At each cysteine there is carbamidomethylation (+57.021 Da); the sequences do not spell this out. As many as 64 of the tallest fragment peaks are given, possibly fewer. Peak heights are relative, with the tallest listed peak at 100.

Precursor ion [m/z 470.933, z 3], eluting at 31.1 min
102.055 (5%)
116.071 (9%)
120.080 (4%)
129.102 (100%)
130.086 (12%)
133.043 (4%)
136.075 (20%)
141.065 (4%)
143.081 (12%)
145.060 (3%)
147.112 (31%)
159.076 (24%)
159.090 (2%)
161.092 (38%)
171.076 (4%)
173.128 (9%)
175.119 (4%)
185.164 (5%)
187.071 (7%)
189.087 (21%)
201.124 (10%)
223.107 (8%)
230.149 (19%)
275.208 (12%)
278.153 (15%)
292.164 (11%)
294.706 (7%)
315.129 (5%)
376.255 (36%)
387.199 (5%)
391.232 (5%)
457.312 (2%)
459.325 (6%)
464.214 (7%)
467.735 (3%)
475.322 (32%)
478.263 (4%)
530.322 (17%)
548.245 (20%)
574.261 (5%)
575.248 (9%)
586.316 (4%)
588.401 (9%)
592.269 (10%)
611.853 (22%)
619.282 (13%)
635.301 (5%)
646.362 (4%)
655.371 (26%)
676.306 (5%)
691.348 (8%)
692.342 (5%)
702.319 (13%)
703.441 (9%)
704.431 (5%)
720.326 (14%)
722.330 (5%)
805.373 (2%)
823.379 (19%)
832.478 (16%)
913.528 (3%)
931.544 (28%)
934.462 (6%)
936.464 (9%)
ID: TSYKVEDLVTKK
Posterior probability: 0.99
Chemical formula: C63H107N15O21
Explained intensity: 67%
Peaks accounted for: y1 at 147.112 | y2 at 275.208 | y3 at 376.255 | y4 at 475.322 | y5 at 588.401 | y5 2+ at 294.706 | y7 at 832.478 | y8 at 931.544 | y9 2+ at 530.322 | y10 2+ at 611.853 | y11 2+ at 655.371 | b2 at 189.087 | b7 at 823.379 | b8 at 936.464 | y1-H2O at 129.102 | y1-NH3 at 130.086 | y4-H2O at 457.312 | y8-H2O at 913.528 | y11-H2O 2+ at 646.362 | b2-H2O at 171.076 | b7-H2O at 805.373 | a2 at 161.092 | int(VT-CO) at 173.128 | int(VT) at 201.124 | int(TK) at 230.149 | int(YK) at 292.164 | int(YKV) at 391.232 | int(SYKV) at 478.263 | Imm-E at 102.055 | Imm-Y at 136.075

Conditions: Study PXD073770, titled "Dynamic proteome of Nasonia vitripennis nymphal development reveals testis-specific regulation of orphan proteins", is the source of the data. The sample comes from Nasonia vitripennis. Proteolysis: trypsin. Spectra from Q Exactive HF.